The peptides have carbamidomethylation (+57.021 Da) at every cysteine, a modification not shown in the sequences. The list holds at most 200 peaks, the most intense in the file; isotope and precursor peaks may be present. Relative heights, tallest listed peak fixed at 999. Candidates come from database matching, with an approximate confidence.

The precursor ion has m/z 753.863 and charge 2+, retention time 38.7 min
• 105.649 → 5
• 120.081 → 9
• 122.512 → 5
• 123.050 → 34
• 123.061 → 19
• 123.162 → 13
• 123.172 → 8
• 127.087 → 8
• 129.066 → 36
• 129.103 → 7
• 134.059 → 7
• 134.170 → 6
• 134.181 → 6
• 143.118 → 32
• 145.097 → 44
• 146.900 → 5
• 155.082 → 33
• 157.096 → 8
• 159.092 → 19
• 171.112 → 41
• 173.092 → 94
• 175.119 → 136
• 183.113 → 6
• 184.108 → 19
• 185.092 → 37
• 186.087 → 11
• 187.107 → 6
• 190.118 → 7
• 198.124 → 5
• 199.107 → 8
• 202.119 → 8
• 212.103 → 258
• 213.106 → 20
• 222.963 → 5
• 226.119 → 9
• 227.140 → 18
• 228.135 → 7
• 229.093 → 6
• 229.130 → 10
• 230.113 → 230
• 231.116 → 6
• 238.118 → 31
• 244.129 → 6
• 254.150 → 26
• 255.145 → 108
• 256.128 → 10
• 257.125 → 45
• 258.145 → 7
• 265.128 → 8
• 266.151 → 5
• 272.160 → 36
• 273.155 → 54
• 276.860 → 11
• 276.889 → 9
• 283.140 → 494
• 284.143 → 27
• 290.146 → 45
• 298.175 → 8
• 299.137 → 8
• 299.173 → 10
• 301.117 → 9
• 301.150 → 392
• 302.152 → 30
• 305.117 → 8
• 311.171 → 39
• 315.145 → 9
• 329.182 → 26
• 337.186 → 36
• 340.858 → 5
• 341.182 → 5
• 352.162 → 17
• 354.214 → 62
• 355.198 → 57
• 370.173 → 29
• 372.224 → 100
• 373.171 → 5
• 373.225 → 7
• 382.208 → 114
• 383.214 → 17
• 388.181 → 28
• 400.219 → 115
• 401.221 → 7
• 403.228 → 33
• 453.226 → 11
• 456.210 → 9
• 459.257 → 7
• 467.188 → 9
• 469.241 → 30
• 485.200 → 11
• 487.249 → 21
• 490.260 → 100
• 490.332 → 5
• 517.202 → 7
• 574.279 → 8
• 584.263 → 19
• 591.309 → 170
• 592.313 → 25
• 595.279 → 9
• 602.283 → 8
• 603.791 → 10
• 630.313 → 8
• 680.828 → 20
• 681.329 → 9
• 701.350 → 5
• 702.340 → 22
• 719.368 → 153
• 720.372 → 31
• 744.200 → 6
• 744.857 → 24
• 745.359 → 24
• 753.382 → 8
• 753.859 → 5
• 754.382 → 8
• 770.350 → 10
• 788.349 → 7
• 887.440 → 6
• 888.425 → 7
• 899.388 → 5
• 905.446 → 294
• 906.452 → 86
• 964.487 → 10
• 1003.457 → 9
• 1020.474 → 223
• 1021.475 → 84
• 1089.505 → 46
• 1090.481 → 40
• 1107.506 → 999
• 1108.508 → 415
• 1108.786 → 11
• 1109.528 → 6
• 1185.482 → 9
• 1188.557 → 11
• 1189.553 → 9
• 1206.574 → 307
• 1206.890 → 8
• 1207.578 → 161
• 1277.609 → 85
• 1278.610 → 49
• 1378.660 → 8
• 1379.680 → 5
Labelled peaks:
- 1107.51: y9
- 283.14: b4-H2O
- 1108.51: y9 13C
- 301.15: b4
- 1206.57: y10
- 905.45: y7
- 212.10: b3-H2O
- 230.11: b3
- 1020.47: y8
- 591.31: y5
- 1207.58: y10 13C
- 719.37: y6
- 175.12: y1
- 400.22: b5
- 382.21: b5-H2O
- 490.26: y4
- 372.22: a5
- 173.09: AT internal
- 906.45: y7 13C
- 1277.61: y11
- 1021.48: y8 13C
- 273.16: a4
- 1278.61: y11 13C
- 1089.51: y9-H2O
- 290.15: y2
- 145.10: AT-CO internal
- 171.11: AV internal
- 1090.48: y9-NH3
- 129.07: b2
- 272.16: TAV internal
- 403.23: y3
- 155.08: AT-H2O internal
- 143.12: AV-CO internal
- 720.37: y6 13C
- 469.24: b6-H2O
- 302.15: b4 13C
- 284.14: b4-H2O 13C
- 254.15: TAV-H2O internal
- 592.31: y5 13C
- 744.86: precursor-H2O²⁺
- 745.36: precursor-H2O²⁺ 13C
- 702.34: y6-NH3
- 487.25: b6
- 213.11: b3-H2O 13C
- 680.83: y12-H2O²⁺
- 584.26: b7-H2O
- 159.09: imm W
- 383.21: b5-H2O 13C
- 453.23: y7²⁺
- 1188.56: y10-H2O
- 770.35: b8-H2O
- 603.79: y10²⁺
- 595.28: y10-NH3²⁺
- 226.12: ATA-H2O internal
- 1189.55: y10-H2O 13C
- 681.33: y12-H2O²⁺ 13C
- 315.15: WQ internal
- 202.12: a3
- 574.28: y5-NH3
- 602.28: b7
- 1378.66: y12
- 888.43: y7-NH3
- 517.20: SDWQ internal
- 788.35: b8
- 459.26: a6
- 373.23: a5 13C
- 401.22: b5 13C
- 258.15: AVS internal
- 231.12: b3 13C
- 244.13: ATA internal
- 187.11: VS internal
- 887.44: y7-H2O
- 899.39: b9-NH3
- 701.35: y6-H2O
- 373.17: AVSD internal
- 753.86: precursor²⁺
Match: GATAVSDWQTSLDR (firm, 99%)
Modifications: none
Formula: C63H99N19O24
Protein: Glycoside hydrolase family protein 48 (PSYICH_LOCUS14187, A0A9P0DCZ3)
Protein positions: 363-376
Order not shown by the fragments: G1-A2

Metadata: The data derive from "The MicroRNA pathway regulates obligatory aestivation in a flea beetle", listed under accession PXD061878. Origin (species): Psylliodes chrysocephalus. Experimental condition: material: whole body, adult females (pool of 4). The proteins had been digested by trypsin. The spectra come from Q Exactive, and fragmentation was by HCD.